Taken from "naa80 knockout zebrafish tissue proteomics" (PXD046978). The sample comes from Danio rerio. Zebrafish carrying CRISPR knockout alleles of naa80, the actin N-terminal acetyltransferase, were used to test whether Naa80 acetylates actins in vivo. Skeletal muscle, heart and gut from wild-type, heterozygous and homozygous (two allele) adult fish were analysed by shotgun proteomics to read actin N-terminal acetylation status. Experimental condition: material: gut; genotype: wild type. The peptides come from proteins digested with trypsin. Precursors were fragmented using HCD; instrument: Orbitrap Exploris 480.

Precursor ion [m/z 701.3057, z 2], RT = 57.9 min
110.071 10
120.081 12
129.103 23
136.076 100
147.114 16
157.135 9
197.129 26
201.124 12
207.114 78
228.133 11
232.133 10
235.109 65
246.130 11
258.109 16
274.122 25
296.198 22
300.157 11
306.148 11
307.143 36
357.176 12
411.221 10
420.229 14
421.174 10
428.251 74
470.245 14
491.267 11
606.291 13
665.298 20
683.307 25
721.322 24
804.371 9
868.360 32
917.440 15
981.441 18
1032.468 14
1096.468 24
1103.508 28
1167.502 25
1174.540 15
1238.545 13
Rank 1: YAADLM(ox)DDALC(cam)K (0.99)
Formula: C58H92N14O22S2; Calculated mass: 1400.5952 Da; Precursor mass error: +1.2 ppm; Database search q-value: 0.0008; Species: Danio rerio; Observed mass: 1400.597 Da
Labelled peaks: 147.114 is y1+ +K, 307.143 is y2+ +C(cam), 420.229 is y3+ +L, 491.267 is y4+ +A, 606.291 is y5+ +D, 721.322 is y6+ +D, 868.360 is y7+ +M(ox), 981.441 is y8+ +L, 1096.468 is y9+ +D, 1167.502 is y10+ +A, 1238.545 is y11+ +A, 235.109 is b2+ +YA, 306.148 is b3+ +A, 421.174 is b4+ +D, 129.103 is y1-H2O+, 917.440 is y8-CH4SO+, 1032.468 is y9-CH4SO+, 1103.508 is y10-CH4SO+, 1174.540 is y11-CH4SO+, 207.114 is a2+, 246.130 is internal-LC(cam)-CO, 258.109 is internal-AAD, 274.122 is internal-LC(cam), 300.157 is internal-ADL, 136.076 is imm Y